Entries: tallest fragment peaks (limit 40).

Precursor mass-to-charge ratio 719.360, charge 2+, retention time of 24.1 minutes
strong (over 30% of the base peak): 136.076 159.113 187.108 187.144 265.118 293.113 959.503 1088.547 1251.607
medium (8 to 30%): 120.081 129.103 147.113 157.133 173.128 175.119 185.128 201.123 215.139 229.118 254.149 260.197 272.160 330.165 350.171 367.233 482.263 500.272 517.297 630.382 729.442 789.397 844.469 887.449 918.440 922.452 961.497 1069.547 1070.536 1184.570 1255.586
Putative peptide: SVYEN[Deamidated]DVLEQLK (confidence 0.99)
Modifications: deamidation on N5
Formula: C63H100N14O24
Intensity explained: 60%
Bond coverage: 8 of 11
Protein: Regulation of nuclear pre-mRNA domain-containing protein 1A (RPRD1A, Q96P16)
Taxon: Homo sapiens
Neutral mass: 1436.705 Da
Order not shown by the fragments: S1-V2, D6-V7, E9-Q10
Fragment ions:
* 129.103 = y(1)-H2O
* 136.076 = imm(Y)
* 147.113 = y(1)
* 159.113 = a(2)
* 187.108 = b(2)
* 260.197 = y(2)
* 265.118 = internal YE-CO
* 293.113 = internal YE
* 350.171 = b(3)
* 500.272 = y(4)-NH3
* 517.297 = y(4)
* 630.382 = y(5)
* 844.469 = y(7)
* 959.503 = y(8)
* 1070.536 = y(9)-H2O
* 1088.547 = y(9)
* 1251.607 = y(10)

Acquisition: The specimen is from Homo sapiens. Proteolysis: trypsin. Fragmentation type: HCD.